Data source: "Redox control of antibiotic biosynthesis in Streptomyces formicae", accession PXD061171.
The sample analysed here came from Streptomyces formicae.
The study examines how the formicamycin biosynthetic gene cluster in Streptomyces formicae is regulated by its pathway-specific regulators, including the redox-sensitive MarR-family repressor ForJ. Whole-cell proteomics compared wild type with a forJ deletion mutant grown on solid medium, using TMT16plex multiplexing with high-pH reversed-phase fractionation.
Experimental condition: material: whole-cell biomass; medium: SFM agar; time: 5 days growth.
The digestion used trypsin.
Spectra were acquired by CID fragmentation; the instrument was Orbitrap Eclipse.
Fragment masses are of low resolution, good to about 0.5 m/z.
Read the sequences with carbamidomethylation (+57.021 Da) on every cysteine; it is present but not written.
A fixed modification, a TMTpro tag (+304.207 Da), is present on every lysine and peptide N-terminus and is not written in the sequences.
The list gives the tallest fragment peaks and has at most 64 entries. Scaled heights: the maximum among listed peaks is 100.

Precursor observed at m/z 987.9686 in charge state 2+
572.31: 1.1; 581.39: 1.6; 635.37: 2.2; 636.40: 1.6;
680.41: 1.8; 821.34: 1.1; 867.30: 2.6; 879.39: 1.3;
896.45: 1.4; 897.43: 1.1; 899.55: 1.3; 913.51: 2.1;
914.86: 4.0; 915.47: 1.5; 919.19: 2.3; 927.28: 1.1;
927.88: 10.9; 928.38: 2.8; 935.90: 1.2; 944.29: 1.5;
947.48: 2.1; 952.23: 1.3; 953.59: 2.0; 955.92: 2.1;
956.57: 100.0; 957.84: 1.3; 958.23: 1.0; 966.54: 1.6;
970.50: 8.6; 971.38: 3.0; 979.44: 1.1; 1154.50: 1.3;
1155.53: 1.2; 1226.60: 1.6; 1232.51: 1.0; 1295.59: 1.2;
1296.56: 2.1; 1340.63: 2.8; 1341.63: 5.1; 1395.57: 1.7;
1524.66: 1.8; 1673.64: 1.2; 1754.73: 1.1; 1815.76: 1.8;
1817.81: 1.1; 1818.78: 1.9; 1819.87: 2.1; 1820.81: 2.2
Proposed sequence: FEVSEEEADM[Oxidation]ELAR
Confidence: 0.90
PTMs: oxidation on M10; Monoisotopic mass: 1973.9213 Da; Matched intensity: 2%; Bonds covered: 1 of 13; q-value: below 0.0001; Protein match: ADP-ribose pyrophosphatase (KY5_1675c, A0A291Q5C9); Position in protein: 142-155; Residues whose order the peaks leave open: F1-D9, M10-R14
Fragment ions:
y5: 635.37
b9: 1340.63